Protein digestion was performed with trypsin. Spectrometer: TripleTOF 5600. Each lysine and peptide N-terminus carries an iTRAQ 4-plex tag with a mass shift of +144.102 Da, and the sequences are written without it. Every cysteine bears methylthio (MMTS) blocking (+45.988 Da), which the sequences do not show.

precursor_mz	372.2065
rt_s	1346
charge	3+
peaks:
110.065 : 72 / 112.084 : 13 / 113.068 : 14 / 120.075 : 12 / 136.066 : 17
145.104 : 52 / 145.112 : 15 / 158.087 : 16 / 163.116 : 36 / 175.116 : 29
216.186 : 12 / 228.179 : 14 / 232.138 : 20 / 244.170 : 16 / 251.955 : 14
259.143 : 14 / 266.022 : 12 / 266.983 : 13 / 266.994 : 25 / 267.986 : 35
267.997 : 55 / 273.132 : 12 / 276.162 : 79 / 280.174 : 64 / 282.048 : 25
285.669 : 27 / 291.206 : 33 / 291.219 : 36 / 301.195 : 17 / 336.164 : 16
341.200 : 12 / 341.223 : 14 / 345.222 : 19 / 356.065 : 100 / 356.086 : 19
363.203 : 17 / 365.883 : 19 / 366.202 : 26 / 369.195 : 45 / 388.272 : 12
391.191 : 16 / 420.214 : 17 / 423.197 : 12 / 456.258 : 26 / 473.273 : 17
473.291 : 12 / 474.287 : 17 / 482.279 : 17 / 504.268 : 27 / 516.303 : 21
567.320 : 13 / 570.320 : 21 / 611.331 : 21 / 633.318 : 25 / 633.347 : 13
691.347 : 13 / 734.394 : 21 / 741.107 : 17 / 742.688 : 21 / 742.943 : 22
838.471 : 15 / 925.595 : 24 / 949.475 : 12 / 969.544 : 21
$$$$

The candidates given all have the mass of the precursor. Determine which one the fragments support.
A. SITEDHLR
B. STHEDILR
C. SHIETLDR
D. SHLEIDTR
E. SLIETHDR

Answer: D

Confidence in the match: 99%
Fragment assignments:
175.116: y1
276.162: y2
391.191: y3
504.268: y4
633.318: y5
232.138: b1
369.195: b2
482.279: b3
611.331: b4
420.214: b6++
259.143: y2-NH3
341.200: a2
366.202: p-H2O+++
112.084: imm R-NH3